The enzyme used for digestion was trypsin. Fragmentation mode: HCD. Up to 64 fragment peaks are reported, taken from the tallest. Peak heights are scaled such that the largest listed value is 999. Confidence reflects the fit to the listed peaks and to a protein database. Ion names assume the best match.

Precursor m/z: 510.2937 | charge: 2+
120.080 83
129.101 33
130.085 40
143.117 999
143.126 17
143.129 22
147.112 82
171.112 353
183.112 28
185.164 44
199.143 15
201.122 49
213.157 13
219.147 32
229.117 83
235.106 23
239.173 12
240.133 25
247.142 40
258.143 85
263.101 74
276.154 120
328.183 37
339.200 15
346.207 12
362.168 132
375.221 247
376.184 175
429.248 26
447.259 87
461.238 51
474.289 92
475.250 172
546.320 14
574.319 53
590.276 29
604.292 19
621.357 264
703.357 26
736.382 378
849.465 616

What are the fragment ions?
y1+: 147.11
y2+: 276.15
y3+: 375.22
y4+: 474.29
y5+: 621.36
y6+: 736.38
y7+: 849.47
b2+: 171.11
y1-H2O+: 129.10
y1-NH3+: 130.09
y2-H2O+: 258.14
a2+: 143.12
internal VL-CO: 185.16
internal VV: 199.14
internal LD-CO: 201.12
internal VL: 213.16
internal FV-CO: 219.15
internal LD: 229.12
internal DF-CO: 235.11
internal FV: 247.14
internal DF: 263.10
internal VLD: 328.18
internal DFV: 362.17
internal LDF: 376.18
internal DFVV: 461.24
internal VLDF: 475.25
immonium F: 120.08

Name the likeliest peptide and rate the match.
AVLDFVVEK
Confidence: 99%
Other candidates: -

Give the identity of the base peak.
Ion: a2+. m/z: 143.117. Corresponds to the first 2 residues (AV), charge 1+, minus CO.

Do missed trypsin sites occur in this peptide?
It has none.